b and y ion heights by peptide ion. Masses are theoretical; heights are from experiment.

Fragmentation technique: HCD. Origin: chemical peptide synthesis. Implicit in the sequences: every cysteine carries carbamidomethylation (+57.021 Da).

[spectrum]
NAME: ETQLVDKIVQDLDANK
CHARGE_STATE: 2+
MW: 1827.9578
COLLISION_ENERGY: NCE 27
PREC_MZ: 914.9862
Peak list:
147.113 188 = y1;
231.098 48 = b2;
261.156 619 = y2;
332.193 803 = y3;
359.156 742 = b3;
447.220 457 = y4;
472.240 796 = b4;
560.304 598 = y5;
571.309 433 = b5;
572.322 114 = y10^2+;
629.836 46 = y11^2+;
635.338 69 = b11^2+;
675.331 328 = y6;
679.370 111 = y12^2+;
686.336 193 = b6;
735.912 202 = y13^2+;
749.393 89 = b13^2+;
784.912 36 = b14^2+;
799.941 210 = y14^2+;
803.389 414 = y7;
814.430 108 = b7;
841.933 43 = b15^2+;
850.465 303 = y15^2+;
902.458 820 = y8;
927.515 623 = b8;
1015.542 576 = y9;
1026.583 387 = b9;
1143.637 500 = y10;
1154.642 160 = b10;
1258.664 999 = y11;
1269.668 309 = b11;
1357.732 475 = y12;
1382.753 100 = b12;
1470.816 147 = y13;
1497.780 310 = b13;
1568.817 102 = b14;
1598.875 27 = y14;
1682.859 61 = b15

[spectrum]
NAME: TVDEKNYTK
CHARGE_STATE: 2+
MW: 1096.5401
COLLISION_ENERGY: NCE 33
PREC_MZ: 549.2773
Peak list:
147.113 195 = y1;
201.123 189 = b2;
449.219 218 = y7^2+;
498.753 174 = y8^2+;
525.267 110 = y4;
653.362 166 = y5;
782.404 217 = y6;
897.431 999 = y7

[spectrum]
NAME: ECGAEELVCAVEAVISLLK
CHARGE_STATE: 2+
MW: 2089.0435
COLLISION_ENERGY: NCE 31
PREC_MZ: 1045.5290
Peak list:
147.113 196 = y1;
260.197 257 = y2;
290.081 100 = b2;
347.102 147 = b3;
373.281 291 = y3;
418.139 160 = b4;
460.313 311 = y4;
547.182 163 = b5;
573.397 221 = y5;
672.465 104 = y6;
676.224 127 = b6;
743.503 157 = y7;
789.308 167 = b7;
872.545 231 = y8;
888.377 40 = b8;
971.614 227 = y9;
1042.651 265 = y10;
1202.681 999 = y11;
1218.513 33 = b11;
1301.750 616 = y12;
1414.834 264 = y13;
1672.919 118 = y15

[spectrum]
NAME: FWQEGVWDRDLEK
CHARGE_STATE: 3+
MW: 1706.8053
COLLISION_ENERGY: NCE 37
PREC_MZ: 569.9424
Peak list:
147.113 999 = y1;
276.155 321 = y2;
330.687 46 = y5^2+;
334.155 514 = b2;
389.239 320 = y3;
462.214 57 = b3;
481.241 174 = y7^2+;
504.266 96 = y4;
530.775 73 = y8^2+;
559.285 271 = y9^2+;
623.807 252 = y10^2+;
660.367 441 = y5;
687.836 150 = y11^2+;
775.394 377 = y6;
780.876 124 = y12^2+;
961.474 981 = y7;
1060.542 121 = y8;
1117.564 642 = y9;
1246.606 270 = y10;
1374.665 51 = y11

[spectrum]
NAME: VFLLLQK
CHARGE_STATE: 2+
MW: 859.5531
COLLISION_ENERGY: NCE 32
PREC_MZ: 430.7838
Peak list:
147.113 127 = y1;
247.144 533 = b2;
251.173 4 = y4^2+;
275.171 427 = y2;
307.715 10 = y5^2+;
360.228 89 = b3;
381.250 11 = y6^2+;
388.255 563 = y3;
473.312 13 = b4;
501.340 501 = y4;
614.424 999 = y5;
761.492 459 = y6

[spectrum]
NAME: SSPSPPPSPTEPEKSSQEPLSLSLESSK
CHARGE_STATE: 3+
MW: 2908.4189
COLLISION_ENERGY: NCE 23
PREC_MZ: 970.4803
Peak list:
147.113 6 = y1;
175.071 86 = b2;
234.145 24 = y2;
272.124 73 = b3;
321.177 77 = y3;
359.156 270 = b4;
450.219 44 = y4;
456.209 112 = b5;
530.798 46 = y10^2+;
553.262 38 = b6;
563.304 15 = y5;
650.336 91 = y6;
737.346 49 = b8;
753.360 16 = b15^2+;
763.420 51 = y7;
810.428 40 = y15^2+;
850.452 83 = y8;
860.905 20 = b17^2+;
923.476 181 = y17^2+;
925.426 81 = b18^2+;
935.447 21 = b10;
963.536 11 = y9;
973.953 12 = b19^2+;
987.997 25 = y18^2+;
1030.495 14 = b20^2+;
1060.589 441 = y10;
1064.490 29 = b11;
1074.011 12 = b21^2+;
1087.047 234 = y20^2+;
1130.553 52 = b22^2+;
1130.563 52 = y21^2+;
1179.090 354 = y22^2+;
1189.631 80 = y11;
1227.616 802 = y23^2+;
1276.142 999 = y24^2+;
1290.585 14 = b13;
1295.132 17 = b25^2+;
1317.690 25 = y12;
1319.658 224 = y25^2+;
1368.185 86 = y26^2+;
1404.722 36 = y13;
1491.754 65 = y14;
1592.744 11 = b16;
1845.944 16 = y17

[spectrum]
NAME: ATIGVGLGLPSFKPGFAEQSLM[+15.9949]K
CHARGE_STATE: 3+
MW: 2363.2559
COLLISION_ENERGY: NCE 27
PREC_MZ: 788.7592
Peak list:
147.113 9 = y1;
173.092 108 = b2;
286.176 15 = b3;
294.148 48 = y2;
343.198 251 = b4;
407.232 13 = y3;
442.266 104 = b5;
494.264 30 = y4;
499.287 49 = b6;
562.276 68 = y10^2+;
612.372 40 = b7;
622.323 22 = y5;
626.324 31 = y11^2+;
669.393 45 = b8;
743.374 23 = y13^2+;
751.365 14 = y6;
782.477 29 = b9;
791.900 890 = y14^2+;
822.403 25 = y7;
848.442 104 = y15^2+;
876.953 645 = y16^2+;
933.495 189 = y17^2+;
962.006 999 = y18^2+;
979.523 39 = b20^2+;
1011.540 147 = y19^2+;
1026.492 19 = y9;
1040.051 384 = y20^2+;
1096.593 68 = y21^2+;
1123.545 221 = y10;
1251.640 34 = y11;
1582.793 41 = y14

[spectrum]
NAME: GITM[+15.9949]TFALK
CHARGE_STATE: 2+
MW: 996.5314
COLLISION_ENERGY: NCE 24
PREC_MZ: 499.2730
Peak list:
147.113 116 = y1;
171.113 256 = b2;
260.197 64 = y2;
272.160 74 = b3;
331.234 57 = y3;
363.696 11 = y6^2+;
414.220 986 = y7^2+;
419.196 14 = b4;
470.762 46 = y8^2+;
478.302 62 = y4;
520.244 13 = b5;
579.350 203 = y5;
667.312 5 = b6;
726.385 219 = y6;
738.349 22 = b7;
827.433 999 = y7;
851.433 15 = b8

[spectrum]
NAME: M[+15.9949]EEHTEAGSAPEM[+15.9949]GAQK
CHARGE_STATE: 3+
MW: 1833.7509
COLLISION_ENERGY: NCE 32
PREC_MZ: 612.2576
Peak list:
147.113 56 = y1;
275.171 24 = y2;
277.085 21 = b2;
322.621 12 = b5^2+;
340.158 7 = y6^2+;
346.208 19 = y3;
387.142 92 = b6^2+;
388.684 999 = y7^2+;
403.230 83 = y4;
406.128 13 = b3;
422.661 132 = b7^2+;
424.203 84 = y8^2+;
451.171 79 = b8^2+;
494.687 74 = b9^2+;
530.206 15 = b10^2+;
543.187 57 = b4;
550.265 130 = y5;
644.234 58 = b5;
679.308 131 = y6;
745.282 20 = b14^2+;
773.277 145 = b6;
776.361 963 = y7;
844.314 114 = b7;
847.398 61 = y8;
901.336 156 = b8;
934.430 27 = y9;
988.368 114 = b9;
991.451 28 = y10;
1059.405 73 = b10;
1062.488 15 = y11

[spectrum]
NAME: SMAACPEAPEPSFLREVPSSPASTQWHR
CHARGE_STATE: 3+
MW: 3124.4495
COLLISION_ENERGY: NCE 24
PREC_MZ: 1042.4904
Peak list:
175.119 40 = y1;
219.080 148 = b2;
290.117 350 = b3;
361.154 366 = b4;
491.746 28 = y8^2+;
521.185 423 = b5;
618.237 23 = b6;
627.305 133 = y11^2+;
676.839 23 = y12^2+;
747.280 75 = b7;
818.317 188 = b8;
875.953 23 = y15^2+;
887.400 14 = b16^2+;
936.935 103 = b17^2+;
982.485 55 = y8;
1041.529 166 = y18^2+;
1069.517 18 = y9;
1154.577 621 = y20^2+;
1156.538 73 = b22^2+;
1156.549 73 = y10;
1190.096 145 = y21^2+;
1253.602 256 = y11;
1254.617 265 = y22^2+;
1303.143 999 = y23^2+;
1352.671 44 = y12;
1383.159 115 = y24^2+;
1418.677 27 = y25^2+;
1872.862 15 = b17

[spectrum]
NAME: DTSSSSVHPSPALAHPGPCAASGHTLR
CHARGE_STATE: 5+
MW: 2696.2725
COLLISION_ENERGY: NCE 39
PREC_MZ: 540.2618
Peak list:
175.119 788 = y1;
217.082 627 = b2;
263.658 272 = y4^2+;
288.203 123 = y2;
292.169 159 = y5^2+;
335.685 190 = y6^2+;
357.178 103 = y10^3+;
371.204 52 = y7^2+;
389.251 462 = y3;
408.536 298 = y12^3+;
486.738 169 = y9^2+;
535.264 678 = y10^2+;
563.775 326 = y11^2+;
571.627 146 = y17^3+;
583.331 436 = y5;
612.301 999 = y12^2+;
670.363 849 = y6;
680.831 112 = y13^2+;
741.400 644 = y7;
808.410 72 = y16^2+;
812.437 443 = y8;
856.936 252 = y17^2+;
900.452 87 = y18^2+;
948.979 109 = y19^2+;
972.468 272 = y9;
1069.521 175 = y10;
1126.542 200 = y11;
1223.595 661 = y12